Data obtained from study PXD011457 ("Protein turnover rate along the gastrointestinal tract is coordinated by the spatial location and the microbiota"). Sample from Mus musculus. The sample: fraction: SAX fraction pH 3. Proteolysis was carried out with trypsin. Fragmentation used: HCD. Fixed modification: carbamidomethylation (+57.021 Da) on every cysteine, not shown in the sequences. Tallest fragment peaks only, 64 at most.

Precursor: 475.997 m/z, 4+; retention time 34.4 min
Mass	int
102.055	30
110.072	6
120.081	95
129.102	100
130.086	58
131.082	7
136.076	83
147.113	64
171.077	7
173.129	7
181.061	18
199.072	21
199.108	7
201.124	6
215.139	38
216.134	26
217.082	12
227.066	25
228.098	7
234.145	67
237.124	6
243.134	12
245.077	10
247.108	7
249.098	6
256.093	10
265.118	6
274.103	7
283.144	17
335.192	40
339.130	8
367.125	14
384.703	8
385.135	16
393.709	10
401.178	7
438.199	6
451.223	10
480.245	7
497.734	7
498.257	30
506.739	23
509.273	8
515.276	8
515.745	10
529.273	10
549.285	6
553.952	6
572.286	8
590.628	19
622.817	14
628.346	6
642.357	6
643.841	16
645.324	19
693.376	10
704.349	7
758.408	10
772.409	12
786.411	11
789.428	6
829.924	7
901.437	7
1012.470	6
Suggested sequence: IEDGTVKREDIFYTSK
Reliability: 0.99
Could also be: none found
Formula: C84H133N21O29; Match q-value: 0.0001
Assigned peaks: 147.113 y1, 234.145 y2, 335.192 y3, 498.257 y4, 645.324 y5, 758.408 y6, 643.841 y10^2+, 693.376 y11^2+, 772.409 y13^2+, 515.276 y13^3+, 829.924 y14^2+, 243.134 b2, 572.286 b10^2+, 129.102 y1-H2O, 130.086 y1-NH3, 216.134 y2-H2O, 480.245 y4-H2O, 215.139 a2, 173.129 TV-CO internal, 201.124 TV internal, 217.082 ED-CO internal, 227.066 ED-H2O internal, 237.124 YT-CO internal, 245.077 ED internal, 247.108 YT-H2O internal, 256.093 DGT-H2O internal, 265.118 YT internal, 274.103 DGT internal, 401.178 RED internal, 529.273 KRED internal, 102.055 imm(E), 120.081 imm(F), 136.076 imm(Y)